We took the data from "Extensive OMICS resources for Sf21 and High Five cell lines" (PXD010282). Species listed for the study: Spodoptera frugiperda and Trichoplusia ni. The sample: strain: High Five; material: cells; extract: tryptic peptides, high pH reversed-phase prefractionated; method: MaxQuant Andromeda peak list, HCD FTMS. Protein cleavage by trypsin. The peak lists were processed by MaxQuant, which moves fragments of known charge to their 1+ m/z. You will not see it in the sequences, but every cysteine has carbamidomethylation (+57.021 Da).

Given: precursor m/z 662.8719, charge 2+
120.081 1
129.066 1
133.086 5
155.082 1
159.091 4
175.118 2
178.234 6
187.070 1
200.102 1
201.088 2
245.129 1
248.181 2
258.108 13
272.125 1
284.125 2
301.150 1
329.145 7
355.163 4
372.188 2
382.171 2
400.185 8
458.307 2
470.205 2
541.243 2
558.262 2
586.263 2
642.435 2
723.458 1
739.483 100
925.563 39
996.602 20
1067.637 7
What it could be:
  AGEAAWPLAGLLR (99%)
Modifications: none | Source protein: Solute carrier family 2, facilitated glucose transporter member 1-like isoform X1 (LOC113508768, A0A7E5X353) | Species: Trichoplusia ni | Observed mass: 1323.729 Da | Residues whose order the peaks leave open: A1-G2, L8-A9, G10-L12
What each peak is: 129.066 b2, 159.091 immonium W, 175.118 y1, 187.070 int. GE, 201.088 int. EA, 258.108 b3, 272.125 int. EAA, 301.150 a4, 329.145 b4, 372.188 a5, 382.171 b5-H2O, 400.185 b5, 458.307 y4, 586.263 b6, 642.435 y6, 739.483 y7, 925.563 y8, 996.602 y9, 1067.637 y10